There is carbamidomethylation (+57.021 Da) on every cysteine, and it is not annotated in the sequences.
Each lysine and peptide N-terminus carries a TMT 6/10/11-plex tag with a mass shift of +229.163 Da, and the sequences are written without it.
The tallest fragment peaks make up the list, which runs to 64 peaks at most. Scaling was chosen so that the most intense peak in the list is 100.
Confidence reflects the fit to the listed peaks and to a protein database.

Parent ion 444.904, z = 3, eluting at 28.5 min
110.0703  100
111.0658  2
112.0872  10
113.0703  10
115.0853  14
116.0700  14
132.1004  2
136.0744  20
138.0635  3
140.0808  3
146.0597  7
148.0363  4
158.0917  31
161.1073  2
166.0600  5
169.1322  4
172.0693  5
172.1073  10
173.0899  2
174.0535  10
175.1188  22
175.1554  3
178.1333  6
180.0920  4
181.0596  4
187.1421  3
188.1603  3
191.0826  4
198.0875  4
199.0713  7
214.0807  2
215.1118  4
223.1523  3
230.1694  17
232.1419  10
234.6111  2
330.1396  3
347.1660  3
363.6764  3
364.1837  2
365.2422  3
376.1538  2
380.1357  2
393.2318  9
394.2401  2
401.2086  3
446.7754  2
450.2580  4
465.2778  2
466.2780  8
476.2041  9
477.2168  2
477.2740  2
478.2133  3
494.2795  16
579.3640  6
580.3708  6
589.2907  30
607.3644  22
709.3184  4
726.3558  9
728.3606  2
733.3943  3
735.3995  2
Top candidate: YTLHLEDGR
Assignment confidence: 0.99
Mods: only the fixed ones; Bonds covered: 8 of 8; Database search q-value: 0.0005
Explained peaks: y1 +R 175.1188, y2 +G 232.1419, y3 +D 347.1660, y4 +E 476.2041, y5 +L 589.2907, y6 +H 726.3558, y6^2 363.6764, b1 +Y 393.2318, b2 +T 494.2795, b3 +L 607.3644, y1-NH3 158.0917, y2-NH3 215.1118, y3-NH3 330.1396, y6-NH3 709.3184, a1 365.2422, a2 466.2780, a3 579.3640, TLHL internal 465.2778, imm(H) 110.0703, imm(R-NH3) 112.0872, imm(Y) 136.0744, intact tag 230.1694

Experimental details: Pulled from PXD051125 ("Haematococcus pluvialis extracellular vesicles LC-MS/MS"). The sample: organism: Haematococcus pluvialis; material: extracellular vesicles from culture medium; treatment: high light (350 µmol/m2/s) and sodium acetate (45 mM) stress; extract: exosome protein extraction kit, tryptic peptides; method: TMT labelling, HPLC fractionation, LC-MS/MS. Digest: trypsin.